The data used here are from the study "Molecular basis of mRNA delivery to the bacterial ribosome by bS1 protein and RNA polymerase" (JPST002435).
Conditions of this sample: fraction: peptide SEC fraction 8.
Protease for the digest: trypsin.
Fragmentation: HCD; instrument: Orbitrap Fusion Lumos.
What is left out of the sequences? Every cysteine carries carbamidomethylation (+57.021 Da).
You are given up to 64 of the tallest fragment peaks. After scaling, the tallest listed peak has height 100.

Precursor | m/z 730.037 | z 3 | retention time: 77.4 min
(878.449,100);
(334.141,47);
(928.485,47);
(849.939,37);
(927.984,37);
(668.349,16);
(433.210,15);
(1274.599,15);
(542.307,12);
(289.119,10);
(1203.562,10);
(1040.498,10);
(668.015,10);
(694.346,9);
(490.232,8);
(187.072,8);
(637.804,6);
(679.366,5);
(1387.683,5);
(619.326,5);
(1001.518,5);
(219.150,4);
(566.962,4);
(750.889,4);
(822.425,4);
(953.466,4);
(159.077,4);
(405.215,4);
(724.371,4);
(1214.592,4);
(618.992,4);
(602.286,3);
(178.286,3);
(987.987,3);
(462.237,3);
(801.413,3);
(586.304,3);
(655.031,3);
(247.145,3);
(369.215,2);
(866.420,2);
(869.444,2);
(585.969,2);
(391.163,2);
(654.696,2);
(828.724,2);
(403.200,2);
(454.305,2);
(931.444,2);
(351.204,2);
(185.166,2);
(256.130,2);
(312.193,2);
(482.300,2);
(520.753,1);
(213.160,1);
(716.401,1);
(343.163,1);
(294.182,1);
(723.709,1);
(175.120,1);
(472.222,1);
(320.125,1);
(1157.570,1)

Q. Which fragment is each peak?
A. 878.449 (y17 2+); 334.141 (b3); 928.485 (y18 2+ M+1); 849.939 (y16 2+); 927.984 (y18 2+); 668.349 (y19 3+ M+1); 433.210 (b4); 1274.599 (y12); 542.307 (y6); 1203.562 (y11); 1040.498 (y10); 668.015 (y19 3+); 694.346 (y13 2+); 490.232 (b5); 187.072 (b2); 637.804 (y12 2+); 679.366 (y7); 1387.683 (y13); 619.326 (y18 3+ M+1); 1001.518 (y19 2+); 219.150 (int. FV-CO); 750.889 (y14 2+); 822.425 (y8); 953.466 (y9); 159.077 (a2); 405.215 (a4); 618.992 (y18 3+); 602.286 (y11 2+); 462.237 (a5); 801.413 (b8); 247.145 (int. FV); 369.215 (int. GPTL); 869.444 (y17-H2O 2+); 403.200 (y8-NH3 2+); 256.130 (int. GPT); 312.193 (int. PTL); 520.753 (y10 2+); 294.182 (int. PTL-H2O); 175.120 (y1); 472.222 (b5-H2O)

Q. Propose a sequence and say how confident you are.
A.
1. DAFVGPTLIAYSME(me)HPGAAAR - 0.90